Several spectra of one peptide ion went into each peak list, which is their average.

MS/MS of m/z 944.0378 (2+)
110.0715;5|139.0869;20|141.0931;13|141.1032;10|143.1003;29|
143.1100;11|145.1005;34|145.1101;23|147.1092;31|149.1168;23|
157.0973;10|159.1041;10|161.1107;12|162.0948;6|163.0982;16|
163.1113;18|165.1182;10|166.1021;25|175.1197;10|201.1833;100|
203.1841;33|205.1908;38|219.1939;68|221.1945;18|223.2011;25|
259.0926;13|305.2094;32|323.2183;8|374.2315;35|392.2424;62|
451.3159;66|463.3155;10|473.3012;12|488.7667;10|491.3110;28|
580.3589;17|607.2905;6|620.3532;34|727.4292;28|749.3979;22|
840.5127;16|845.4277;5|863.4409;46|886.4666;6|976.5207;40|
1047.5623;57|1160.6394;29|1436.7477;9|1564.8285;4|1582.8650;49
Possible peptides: {"(+304.21)-SVEENLALFEK(+304.21)": "high"}
Modifications: an iTRAQ 8-plex tag on the N-terminus and an iTRAQ 8-plex tag on K11; Chemical formula: C71[13C]14H139N19[15N]2O26; Matched intensity: 41%; Protein: Glutamine--tRNA ligase (glnS, P00962)
Fragment matches: y1 = 451.3159, b1 = 392.2424, b7 = 1047.5623, b5 = 863.4409, b6 = 976.5207, b3 = 620.3532, cleaved tag = 305.2094, b8 = 1160.6394, y3 = 727.4292, b2 = 491.3110, b4 = 749.3979, y2 = 580.3589, y4 = 840.5127, b2-18 = 473.3012, a2 = 463.3155, b10 = 1436.7477, b5-18 = 845.4277

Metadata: Organism: Escherichia coli. Spectra were acquired by HCD fragmentation.